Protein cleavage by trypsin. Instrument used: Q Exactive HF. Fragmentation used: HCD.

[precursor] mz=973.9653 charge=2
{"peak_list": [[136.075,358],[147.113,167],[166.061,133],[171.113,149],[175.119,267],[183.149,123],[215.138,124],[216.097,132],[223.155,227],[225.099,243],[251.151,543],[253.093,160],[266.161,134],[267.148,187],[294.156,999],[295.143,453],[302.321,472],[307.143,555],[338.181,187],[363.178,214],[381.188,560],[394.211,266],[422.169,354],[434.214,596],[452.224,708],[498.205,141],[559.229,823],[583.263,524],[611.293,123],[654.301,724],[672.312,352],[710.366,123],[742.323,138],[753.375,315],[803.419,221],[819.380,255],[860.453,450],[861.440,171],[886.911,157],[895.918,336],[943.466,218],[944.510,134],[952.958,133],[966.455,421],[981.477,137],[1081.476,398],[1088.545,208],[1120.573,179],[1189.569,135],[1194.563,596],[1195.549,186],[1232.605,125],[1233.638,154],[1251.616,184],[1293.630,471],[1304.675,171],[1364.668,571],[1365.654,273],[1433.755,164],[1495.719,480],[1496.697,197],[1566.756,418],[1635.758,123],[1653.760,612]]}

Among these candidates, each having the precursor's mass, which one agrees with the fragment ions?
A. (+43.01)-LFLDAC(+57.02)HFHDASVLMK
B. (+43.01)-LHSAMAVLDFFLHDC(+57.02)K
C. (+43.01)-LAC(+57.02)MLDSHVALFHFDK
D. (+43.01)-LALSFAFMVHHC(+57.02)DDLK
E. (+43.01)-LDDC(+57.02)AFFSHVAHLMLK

Option B: (+43.01)-LHSAMAVLDFFLHDC(+57.02)K. The b and y ion matches total 2 for A, 22 for B, 2 for C, 2 for D and 2 for E.

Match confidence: 0.90
Peak assignments:
  147.113 y1
  171.113 int. AV
  223.155 int. LH-CO
  225.099 int. HS
  251.151 int. LH
  253.093 int. HD
  266.161 a2
  267.148 int. FF-CO
  294.156 b2
  295.143 int. FF
  307.143 y2
  363.178 b3-H2O
  381.188 b3
  422.169 y3
  434.214 b4-H2O
  452.224 b4
  559.229 y4
  583.263 b5
  654.301 b6
  672.312 y5
  753.375 b7
  819.380 y6
  886.911 y15-H2O^2+
  895.918 y15^2+
  966.455 y7
  981.477 b9
  1081.476 y8
  1194.563 y9
  1293.630 y10
  1364.668 y11
  1495.719 y12
  1566.756 y13
  1635.758 y14-H2O
  1653.760 y14